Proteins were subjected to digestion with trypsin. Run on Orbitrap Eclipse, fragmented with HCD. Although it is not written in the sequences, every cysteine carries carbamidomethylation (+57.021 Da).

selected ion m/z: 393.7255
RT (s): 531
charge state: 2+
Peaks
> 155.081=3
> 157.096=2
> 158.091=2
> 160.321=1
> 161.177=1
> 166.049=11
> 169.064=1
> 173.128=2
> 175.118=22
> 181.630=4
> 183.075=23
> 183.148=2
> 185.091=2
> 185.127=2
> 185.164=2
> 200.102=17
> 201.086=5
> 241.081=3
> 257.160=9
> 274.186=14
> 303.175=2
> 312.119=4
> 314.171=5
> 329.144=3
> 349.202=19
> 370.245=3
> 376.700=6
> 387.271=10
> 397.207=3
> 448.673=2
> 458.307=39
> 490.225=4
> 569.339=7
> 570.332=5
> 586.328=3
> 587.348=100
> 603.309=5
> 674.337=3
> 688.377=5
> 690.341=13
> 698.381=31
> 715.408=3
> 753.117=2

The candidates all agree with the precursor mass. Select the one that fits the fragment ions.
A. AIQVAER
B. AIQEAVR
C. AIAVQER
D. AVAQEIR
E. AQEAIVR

Select E (AQEAIVR). Count of matched b and y ions: 3 for A, 4 for B, 3 for C, 2 for D and 8 for E.

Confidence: 99%
Assignments: 175.118 is y1, 274.186 is y2, 387.271 is y3, 458.307 is y4, 587.348 is y5, 715.408 is y6, 200.102 is b2, 329.144 is b3, 158.091 is y1-NH3, 257.160 is y2-NH3, 370.245 is y3-NH3, 569.339 is y5-H2O, 698.381 is y6-NH3, 349.202 is y6-H2O++, 183.075 is b2-NH3, 312.119 is b3-NH3, 185.127 is int AI, 201.086 is int EA, 314.171 is int EAI